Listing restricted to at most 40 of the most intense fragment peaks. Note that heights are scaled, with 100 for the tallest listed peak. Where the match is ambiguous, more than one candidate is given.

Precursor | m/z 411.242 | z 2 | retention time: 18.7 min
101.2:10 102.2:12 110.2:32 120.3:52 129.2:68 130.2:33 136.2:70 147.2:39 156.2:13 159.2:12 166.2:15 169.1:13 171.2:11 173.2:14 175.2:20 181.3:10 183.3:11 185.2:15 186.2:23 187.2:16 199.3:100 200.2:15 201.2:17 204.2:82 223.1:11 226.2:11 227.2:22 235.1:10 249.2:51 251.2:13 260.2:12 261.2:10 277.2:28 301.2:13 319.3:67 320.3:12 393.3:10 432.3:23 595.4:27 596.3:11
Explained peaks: a2+ at 199.3, y2+ at 204.2, imm Y at 136.2, y1-H2O+ at 129.2, y3+ at 319.3, y1+ at 147.2, y5+ at 595.4, y4+ at 432.3, y2-H2O+ at 186.2, b2+ at 227.2, y3-H2O+ at 301.2, y5+ isotope at 596.3
Suggested sequence: LIYLDGK (prob. 99%)
Mods: none
Molecular formula: C39H64N8O11
Bond coverage: 5 of 6
Source protein: Laminin subunit alpha (LOC412663, A0A7M7MR84)
Species: Apis mellifera

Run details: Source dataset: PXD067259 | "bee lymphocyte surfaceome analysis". Sampled organism(s): Apis mellifera. Experimental condition: material: hemocytes; extract: cell-surface tryptic shaving peptides. The sample was digested using trypsin. The instrument was Orbitrap Exploris 240, and the fragmentation method was HCD. Fragment masses are of low resolution, good to about 0.5 m/z.